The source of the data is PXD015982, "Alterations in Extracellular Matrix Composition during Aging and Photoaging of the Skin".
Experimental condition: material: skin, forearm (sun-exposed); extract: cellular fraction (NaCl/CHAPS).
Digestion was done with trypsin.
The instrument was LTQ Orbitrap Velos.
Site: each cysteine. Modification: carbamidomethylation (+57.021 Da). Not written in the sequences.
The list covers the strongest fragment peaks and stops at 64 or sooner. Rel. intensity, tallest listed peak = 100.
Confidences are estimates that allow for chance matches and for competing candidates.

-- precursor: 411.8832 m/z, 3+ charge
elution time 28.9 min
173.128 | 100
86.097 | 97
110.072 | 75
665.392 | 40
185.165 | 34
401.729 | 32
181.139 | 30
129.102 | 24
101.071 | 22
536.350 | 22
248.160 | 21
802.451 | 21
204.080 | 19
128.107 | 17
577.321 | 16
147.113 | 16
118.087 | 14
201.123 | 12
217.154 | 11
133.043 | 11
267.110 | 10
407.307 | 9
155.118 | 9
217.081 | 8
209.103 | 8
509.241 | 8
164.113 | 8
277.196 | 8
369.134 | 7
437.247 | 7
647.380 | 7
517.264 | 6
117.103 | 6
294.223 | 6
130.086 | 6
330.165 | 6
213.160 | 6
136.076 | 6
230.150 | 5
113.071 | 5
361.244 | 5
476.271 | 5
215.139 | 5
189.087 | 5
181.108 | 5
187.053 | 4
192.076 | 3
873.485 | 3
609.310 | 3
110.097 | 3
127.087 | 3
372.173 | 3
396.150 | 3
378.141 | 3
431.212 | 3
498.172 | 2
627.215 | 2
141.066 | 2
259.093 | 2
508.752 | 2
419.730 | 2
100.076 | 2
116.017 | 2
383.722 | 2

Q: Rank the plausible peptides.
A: TVCAHEELLR[Label:13C(6)]
Match probability: 99%

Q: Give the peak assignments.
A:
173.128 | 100 a2
86.097 | 97 L/I immonium
110.072 | 75 H immonium
665.392 | 40 y5
185.165 | 34 ?
401.729 | 32 y6^2
181.139 | 30 y1
129.102 | 24 ?
101.071 | 22 ?
536.350 | 22 y4
248.160 | 21 ?
802.451 | 21 y6
204.080 | 19 ?
128.107 | 17 ?
577.321 | 16 ?
147.113 | 16 ?
118.087 | 14 ?
201.123 | 12 b2
217.154 | 11 ?
133.043 | 11 C(cam) immonium
267.110 | 10 int HE
407.307 | 9 y3
155.118 | 9 ?
217.081 | 8 ?
209.103 | 8 int AH
509.241 | 8 ?
164.113 | 8 y1-17
277.196 | 8 y2-17
369.134 | 7 int CAH
437.247 | 7 y7^2
647.380 | 7 y5-18
517.264 | 6 y8^2
117.103 | 6 ?
294.223 | 6 y2
130.086 | 6 ?
330.165 | 6 ?
213.160 | 6 ?
136.076 | 6 ?
230.150 | 5 ?
113.071 | 5 ?
361.244 | 5 ?
476.271 | 5 ?
215.139 | 5 ?
189.087 | 5 ?
181.108 | 5 int AH-28
187.053 | 4 ?
192.076 | 3 ?
873.485 | 3 y7
609.310 | 3 ?
110.097 | 3 ?
127.087 | 3 ?
372.173 | 3 int EEL
396.150 | 3 int HEE
378.141 | 3 int HEE-18
431.212 | 3 ?
498.172 | 2 ?
627.215 | 2 ?
141.066 | 2 ?
259.093 | 2 int EE
508.752 | 2 y8-17^2
419.730 | 2 ?
100.076 | 2 ?
116.017 | 2 ?
383.722 | 2 ?